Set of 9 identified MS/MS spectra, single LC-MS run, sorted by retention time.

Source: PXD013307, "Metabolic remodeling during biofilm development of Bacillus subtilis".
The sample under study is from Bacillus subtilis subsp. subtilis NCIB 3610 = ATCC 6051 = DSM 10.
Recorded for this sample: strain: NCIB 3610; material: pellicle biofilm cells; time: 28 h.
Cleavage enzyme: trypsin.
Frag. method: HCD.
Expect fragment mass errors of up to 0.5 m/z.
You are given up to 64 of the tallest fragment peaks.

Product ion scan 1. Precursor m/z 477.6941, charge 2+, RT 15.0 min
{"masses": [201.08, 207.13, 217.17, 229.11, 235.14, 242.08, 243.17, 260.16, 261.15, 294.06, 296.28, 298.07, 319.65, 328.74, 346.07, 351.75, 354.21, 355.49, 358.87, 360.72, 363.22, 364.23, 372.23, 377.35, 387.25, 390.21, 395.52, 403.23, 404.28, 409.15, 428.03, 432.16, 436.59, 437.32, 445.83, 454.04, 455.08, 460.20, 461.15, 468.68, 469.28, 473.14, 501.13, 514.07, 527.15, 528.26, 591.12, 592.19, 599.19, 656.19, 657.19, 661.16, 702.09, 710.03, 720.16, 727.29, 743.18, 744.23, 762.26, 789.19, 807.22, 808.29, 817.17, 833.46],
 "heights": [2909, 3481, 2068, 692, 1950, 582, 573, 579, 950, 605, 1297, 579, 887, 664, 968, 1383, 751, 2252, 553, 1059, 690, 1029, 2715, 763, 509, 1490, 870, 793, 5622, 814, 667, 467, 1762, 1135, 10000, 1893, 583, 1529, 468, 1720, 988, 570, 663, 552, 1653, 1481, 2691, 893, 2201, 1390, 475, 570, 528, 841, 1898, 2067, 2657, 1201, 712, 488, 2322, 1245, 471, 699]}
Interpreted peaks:
294.06: y2 +M(ox)K
454.04: y3 +C(cam)
591.12: y4 +H
296.28: y4^2+
720.16: y5 +E
360.72: y5^2+
807.22: y6 +S
404.28: y6^2+
235.14: b2 +FS
501.13: b4 +EH
661.16: b5 +C(cam)
702.09: y5-H2O
789.19: y6-H2O
346.07: b3-H2O
207.13: a2
473.14: a4
468.68: parent-H2O^2+
455.08: y3 isotope
592.19: y4 isotope
808.29: y6 isotope
Peptide call: FSEHC(cam)M(ox)K [99%]
Modified residues: carbamidomethylation on C5 and oxidation on M6
Molecular formula: C39H59N11O13S2
Bonds covered: 5 of 6
Precursor neutral mass: 953.374 Da
Stretches of unproven order: M6-K7

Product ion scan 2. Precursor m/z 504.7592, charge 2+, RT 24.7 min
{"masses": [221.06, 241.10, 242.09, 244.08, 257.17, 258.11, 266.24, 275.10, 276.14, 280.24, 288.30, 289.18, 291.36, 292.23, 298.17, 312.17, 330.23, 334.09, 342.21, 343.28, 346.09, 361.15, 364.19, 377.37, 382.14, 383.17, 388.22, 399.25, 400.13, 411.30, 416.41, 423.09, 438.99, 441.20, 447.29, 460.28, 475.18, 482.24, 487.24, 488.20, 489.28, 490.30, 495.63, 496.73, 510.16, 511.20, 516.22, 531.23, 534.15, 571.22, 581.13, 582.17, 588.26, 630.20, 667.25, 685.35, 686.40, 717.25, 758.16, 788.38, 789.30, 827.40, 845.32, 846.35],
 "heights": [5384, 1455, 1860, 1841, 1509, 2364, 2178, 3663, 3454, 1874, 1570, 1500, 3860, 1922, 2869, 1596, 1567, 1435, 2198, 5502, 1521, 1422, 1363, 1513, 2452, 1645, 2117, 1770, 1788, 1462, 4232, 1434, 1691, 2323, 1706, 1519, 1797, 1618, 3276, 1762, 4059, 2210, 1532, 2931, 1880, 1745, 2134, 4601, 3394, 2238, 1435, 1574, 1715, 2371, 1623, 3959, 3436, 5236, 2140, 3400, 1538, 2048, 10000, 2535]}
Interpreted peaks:
288.30: y2 +IR
416.41: y3 +Q
531.23: y4 +D
266.24: y4^2+
630.20: y5 +V
717.25: y6 +S
788.38: y7 +A
845.32: y8 +G
221.06: b2 +YG
361.15: b4-H2O
495.63: parent-H2O^2+
789.30: y7 isotope
846.35: y8 isotope
Peptide call: YGASVDQIR [99%]
Modified residues: none
Molecular formula: C43H69N13O15
Bonds covered: 7 of 8
Precursor neutral mass: 1007.504 Da
Stretches of unproven order: I8-R9

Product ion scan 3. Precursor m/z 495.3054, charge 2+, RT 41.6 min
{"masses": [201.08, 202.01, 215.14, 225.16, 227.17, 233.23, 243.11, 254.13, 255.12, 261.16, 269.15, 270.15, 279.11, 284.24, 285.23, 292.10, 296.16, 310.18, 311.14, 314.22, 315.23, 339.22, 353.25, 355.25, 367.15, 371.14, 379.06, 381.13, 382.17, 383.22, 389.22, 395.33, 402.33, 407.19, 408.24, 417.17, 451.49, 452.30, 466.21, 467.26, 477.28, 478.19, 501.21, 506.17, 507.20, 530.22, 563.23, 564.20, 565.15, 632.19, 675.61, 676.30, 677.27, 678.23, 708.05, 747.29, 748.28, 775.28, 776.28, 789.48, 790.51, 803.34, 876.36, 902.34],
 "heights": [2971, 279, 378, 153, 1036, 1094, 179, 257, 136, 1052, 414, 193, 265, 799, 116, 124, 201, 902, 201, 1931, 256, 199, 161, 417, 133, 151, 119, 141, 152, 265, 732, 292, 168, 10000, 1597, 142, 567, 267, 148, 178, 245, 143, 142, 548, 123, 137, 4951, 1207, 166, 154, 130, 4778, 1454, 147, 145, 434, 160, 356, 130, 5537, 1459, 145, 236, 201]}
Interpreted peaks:
310.18: y2 +YK
407.19: y3 +P
506.17: y4 +V
563.23: y5 +G
676.30: y6 +I
789.48: y7 +I
395.33: y7^2+
201.08: b2 +SI
314.22: b3 +I
389.22: y3-H2O
296.16: b3-H2O
408.24: y3 isotope
507.20: y4 isotope
564.20: y5 isotope
677.27: y6 isotope
790.51: y7 isotope
Peptide call: SIIIGVPYK [99%]
Modified residues: none
Molecular formula: C48H80N10O12
Bonds covered: 6 of 8
Precursor neutral mass: 988.596 Da
Stretches of unproven order: S1-I2, Y8-K9

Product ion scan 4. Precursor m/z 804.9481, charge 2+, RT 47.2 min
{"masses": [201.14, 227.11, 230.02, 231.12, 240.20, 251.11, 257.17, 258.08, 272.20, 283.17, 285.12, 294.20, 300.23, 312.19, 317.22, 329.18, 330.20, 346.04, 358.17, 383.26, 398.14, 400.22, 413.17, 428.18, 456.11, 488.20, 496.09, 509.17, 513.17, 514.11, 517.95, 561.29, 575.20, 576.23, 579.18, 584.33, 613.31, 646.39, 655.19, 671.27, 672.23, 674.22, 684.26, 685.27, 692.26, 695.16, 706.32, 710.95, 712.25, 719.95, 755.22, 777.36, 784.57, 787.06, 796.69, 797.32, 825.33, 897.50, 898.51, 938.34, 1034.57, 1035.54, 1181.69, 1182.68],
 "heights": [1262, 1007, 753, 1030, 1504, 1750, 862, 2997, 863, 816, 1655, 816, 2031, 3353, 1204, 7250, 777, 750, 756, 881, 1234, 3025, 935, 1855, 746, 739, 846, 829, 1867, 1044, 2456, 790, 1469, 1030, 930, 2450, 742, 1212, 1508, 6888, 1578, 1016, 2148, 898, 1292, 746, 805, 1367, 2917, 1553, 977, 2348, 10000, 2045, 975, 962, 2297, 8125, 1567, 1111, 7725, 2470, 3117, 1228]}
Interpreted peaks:
329.18: y3 +PGR
400.22: y4 +A
584.33: y6 +AL
671.27: y7 +S
784.57: y8 +L
897.50: y9 +L
1034.57: y10 +H
517.95: y10^2+
1181.69: y11 +F
719.95: y13^2+ +EQ
300.23: b3 +VAE
428.18: b4 +Q
575.20: b5 +F
712.25: b6 +H
825.33: b7 +L
938.34: b8 +L
695.16: b6-NH3
272.20: a3
684.26: a6
513.17: y5 or b9^2+
672.23: y7 isotope
898.51: y9 isotope
1035.54: y10 isotope
1182.68: y11 isotope
Peptide call: VAEQFHLLSALAPGR [99%]
Modified residues: none
Molecular formula: C73H117N21O20
Bonds covered: 10 of 14
Precursor neutral mass: 1607.882 Da
Stretches of unproven order: V1-A2, A10-L11, P13-R15

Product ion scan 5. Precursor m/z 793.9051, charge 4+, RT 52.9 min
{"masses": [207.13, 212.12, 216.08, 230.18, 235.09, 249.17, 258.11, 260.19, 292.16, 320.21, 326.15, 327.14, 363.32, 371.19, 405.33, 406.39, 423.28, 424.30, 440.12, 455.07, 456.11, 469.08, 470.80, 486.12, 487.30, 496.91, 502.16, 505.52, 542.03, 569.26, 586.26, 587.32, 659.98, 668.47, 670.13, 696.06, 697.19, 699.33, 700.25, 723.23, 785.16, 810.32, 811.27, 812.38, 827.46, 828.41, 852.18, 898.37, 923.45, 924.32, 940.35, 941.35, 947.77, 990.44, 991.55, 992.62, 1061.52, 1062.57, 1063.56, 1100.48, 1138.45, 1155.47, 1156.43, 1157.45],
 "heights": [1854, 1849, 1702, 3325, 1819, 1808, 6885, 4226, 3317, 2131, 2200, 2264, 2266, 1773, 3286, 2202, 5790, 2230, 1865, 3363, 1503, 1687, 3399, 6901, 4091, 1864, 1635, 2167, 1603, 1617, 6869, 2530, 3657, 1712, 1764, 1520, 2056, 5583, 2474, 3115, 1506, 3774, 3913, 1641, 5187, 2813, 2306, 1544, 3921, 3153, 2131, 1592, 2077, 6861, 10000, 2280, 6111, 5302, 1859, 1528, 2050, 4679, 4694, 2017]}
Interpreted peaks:
723.23: y6
810.32: y7 +S
923.45: y8 +L
1100.48: y19^2+
1156.43: y20^2+ +I
852.18: y22^3+ +IE
991.55: y26^3+
258.11: b3 +EAG
405.33: b4 +F
696.06: b13^2+
502.16: b5-H2O
230.18: a3
Peptide call: EAGFDVIEIHAAHGYLIHEFLSPLSNHR [90%]
Modified residues: none
Molecular formula: C145H214N40O41
Bonds covered: 10 of 27
Precursor neutral mass: 3171.591 Da
Stretches of unproven order: E1-A2, D5-V6, I7-E8, H10-H13, G14-F20, P23-R28

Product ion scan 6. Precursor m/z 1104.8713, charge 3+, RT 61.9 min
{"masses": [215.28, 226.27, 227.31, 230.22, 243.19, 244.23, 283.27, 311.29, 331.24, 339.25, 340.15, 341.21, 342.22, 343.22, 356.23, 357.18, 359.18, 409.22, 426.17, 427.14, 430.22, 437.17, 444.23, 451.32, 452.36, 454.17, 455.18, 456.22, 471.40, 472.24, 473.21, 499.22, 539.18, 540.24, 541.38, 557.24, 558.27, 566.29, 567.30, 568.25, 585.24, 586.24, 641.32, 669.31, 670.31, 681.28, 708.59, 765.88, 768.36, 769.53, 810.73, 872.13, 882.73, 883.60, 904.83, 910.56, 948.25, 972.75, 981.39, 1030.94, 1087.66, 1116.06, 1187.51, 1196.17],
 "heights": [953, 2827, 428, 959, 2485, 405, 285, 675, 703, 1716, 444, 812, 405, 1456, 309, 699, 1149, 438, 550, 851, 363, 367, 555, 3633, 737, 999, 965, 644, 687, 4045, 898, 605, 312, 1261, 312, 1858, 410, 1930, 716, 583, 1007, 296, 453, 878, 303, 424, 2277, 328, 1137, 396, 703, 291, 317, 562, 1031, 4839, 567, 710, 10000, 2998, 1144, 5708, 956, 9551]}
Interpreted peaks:
451.32: y3 +YLR
226.27: y3^2+
566.29: y4 +D
681.28: y5 +D
341.21: y5^2+
708.59: y11^2+
981.39: y16^2+
1030.94: y17^2+ +V
910.56: y23^3+
243.19: b2 +LE
357.18: b3 +N
472.24: b4 +D
585.24: b5 +L
339.25: b3-H2O
454.17: b4-H2O
444.23: a4
557.24: a5
452.36: y3 isotope
473.21: b4 isotope
586.24: b5 isotope
Peptide call: LENDLPQLC(cam)GLVPVSFDFSTNREDDYLR [90%]
Modified residues: carbamidomethylation on C9
Molecular formula: C145H222N38O49S
Bonds covered: 10 of 27
Precursor neutral mass: 3311.592 Da
Stretches of unproven order: L1-E2, P6-L11, P13-D17, F18-E23, Y26-R28

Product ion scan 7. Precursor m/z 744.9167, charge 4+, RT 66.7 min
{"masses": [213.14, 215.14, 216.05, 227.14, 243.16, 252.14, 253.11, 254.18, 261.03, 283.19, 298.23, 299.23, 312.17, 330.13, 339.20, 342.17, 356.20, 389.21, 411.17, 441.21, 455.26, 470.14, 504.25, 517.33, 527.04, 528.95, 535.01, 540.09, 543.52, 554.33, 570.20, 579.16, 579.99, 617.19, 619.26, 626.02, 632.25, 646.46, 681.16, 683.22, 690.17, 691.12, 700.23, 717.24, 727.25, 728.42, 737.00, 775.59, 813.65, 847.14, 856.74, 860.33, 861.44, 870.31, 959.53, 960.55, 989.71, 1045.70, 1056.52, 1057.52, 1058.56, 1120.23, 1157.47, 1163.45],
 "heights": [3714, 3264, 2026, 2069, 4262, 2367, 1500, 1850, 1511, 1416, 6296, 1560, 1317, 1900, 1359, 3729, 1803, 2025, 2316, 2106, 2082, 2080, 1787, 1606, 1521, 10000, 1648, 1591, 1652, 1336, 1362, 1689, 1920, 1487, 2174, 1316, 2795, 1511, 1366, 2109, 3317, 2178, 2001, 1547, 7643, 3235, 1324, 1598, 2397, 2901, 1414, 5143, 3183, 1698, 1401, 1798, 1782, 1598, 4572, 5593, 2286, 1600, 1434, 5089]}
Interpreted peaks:
389.21: y3 +NKK
504.25: y4 +D
619.26: y5 +D
690.17: y6 +A
860.33: y8 +GI
959.53: y9 +V
1056.52: y10 +P
528.95: y10^2+
1157.47: y11 +T
1045.70: y20^2+
775.59: y22^3+ +SF
298.23: b3 +VVV
411.17: b4 +L
540.09: b5 +E
861.44: y8 isotope
Peptide call: VVVLELSFLDAVHNLGITPVGIADDNKK [90%]
Modified residues: none
Molecular formula: C135H222N34O41
Bonds covered: 13 of 27
Precursor neutral mass: 2975.638 Da
Stretches of unproven order: S7-F8, L9-I17, G21-I22, N26-K28

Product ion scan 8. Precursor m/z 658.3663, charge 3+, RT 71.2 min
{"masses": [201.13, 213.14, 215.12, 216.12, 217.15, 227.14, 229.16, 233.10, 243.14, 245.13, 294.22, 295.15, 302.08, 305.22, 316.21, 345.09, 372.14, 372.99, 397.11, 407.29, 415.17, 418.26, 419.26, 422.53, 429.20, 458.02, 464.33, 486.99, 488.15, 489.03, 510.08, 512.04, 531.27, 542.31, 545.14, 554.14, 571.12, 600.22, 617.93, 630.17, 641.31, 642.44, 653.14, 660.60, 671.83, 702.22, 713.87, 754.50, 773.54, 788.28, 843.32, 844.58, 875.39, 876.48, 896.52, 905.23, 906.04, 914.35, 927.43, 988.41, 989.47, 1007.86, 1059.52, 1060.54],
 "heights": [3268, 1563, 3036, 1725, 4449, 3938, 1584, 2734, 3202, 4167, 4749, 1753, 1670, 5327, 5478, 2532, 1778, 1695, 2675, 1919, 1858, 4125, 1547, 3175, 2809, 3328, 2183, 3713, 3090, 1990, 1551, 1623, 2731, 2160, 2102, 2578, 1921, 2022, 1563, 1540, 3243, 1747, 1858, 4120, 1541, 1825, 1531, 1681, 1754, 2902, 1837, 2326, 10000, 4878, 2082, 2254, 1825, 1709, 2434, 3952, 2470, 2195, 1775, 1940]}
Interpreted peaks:
305.22: y3 +SAK
418.26: y4 +L
531.27: y5 +I
660.60: y6 +E
788.28: y7 +Q
875.39: y8 +S
988.41: y9 +L
1059.52: y10 +A
217.15: b2 +TD
316.21: b3 +V
429.20: b4 +L
542.31: b5 +L
843.32: b8 +TEA
458.02: b9^2+ +A
914.35: b9 or b18^2+
419.26: y4 isotope
876.48: y8 isotope
989.47: y9 isotope
Peptide call: TDVLLTEAAALSQEILSAK [99%]
Modified residues: none
Molecular formula: C86H149N21O31
Bonds covered: 13 of 18
Precursor neutral mass: 1972.077 Da
Stretches of unproven order: T1-D2, T6-A8, S17-K19

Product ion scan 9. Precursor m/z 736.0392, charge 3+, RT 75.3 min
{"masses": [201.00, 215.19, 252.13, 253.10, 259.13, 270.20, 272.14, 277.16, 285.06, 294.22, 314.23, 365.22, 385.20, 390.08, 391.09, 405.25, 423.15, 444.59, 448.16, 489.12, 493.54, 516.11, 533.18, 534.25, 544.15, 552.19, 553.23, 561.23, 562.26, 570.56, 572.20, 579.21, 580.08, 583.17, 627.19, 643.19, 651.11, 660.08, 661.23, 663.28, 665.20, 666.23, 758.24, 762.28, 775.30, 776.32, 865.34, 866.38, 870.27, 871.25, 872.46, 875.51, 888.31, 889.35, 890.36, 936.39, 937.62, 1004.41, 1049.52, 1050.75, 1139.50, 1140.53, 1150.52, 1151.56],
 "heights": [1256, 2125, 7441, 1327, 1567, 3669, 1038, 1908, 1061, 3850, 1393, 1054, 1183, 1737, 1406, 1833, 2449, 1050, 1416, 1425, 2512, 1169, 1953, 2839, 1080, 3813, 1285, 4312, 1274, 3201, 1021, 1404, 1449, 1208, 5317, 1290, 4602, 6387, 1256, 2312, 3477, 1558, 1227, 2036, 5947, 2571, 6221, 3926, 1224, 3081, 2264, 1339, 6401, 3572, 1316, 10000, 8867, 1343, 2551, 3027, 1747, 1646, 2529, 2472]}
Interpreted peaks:
294.22: y2 +FK
423.15: y3 +E
552.19: y4 +E
665.20: y5 +L
865.34: y7 +EA
936.39: y8 +A
1049.52: y9 +L
1150.52: y10 +T
660.08: y12^2+ +PA
448.16: b4
561.23: b5 +I
775.30: b7 +VD
888.31: b8 +L
579.21: b11^2+ +PAT
544.15: b5-NH3
643.19: b6-NH3
758.24: b7-NH3
1139.50: b11-H2O
762.28: b15-H2O^2+
533.18: a5
553.23: y4 isotope
562.26: b5 isotope
666.23: y5 isotope
776.32: b7 isotope
866.38: y7 isotope
889.35: b8 isotope
Peptide call: M(ox)ENGIVDLPATLAEALEEFK [99%]
Modified residues: oxidation on M1
Molecular formula: C97H156N22O34S
Bonds covered: 12 of 19
Precursor neutral mass: 2205.096 Da
Stretches of unproven order: M1-G4, V6-D7, P9-A10, E14-A15, F19-K20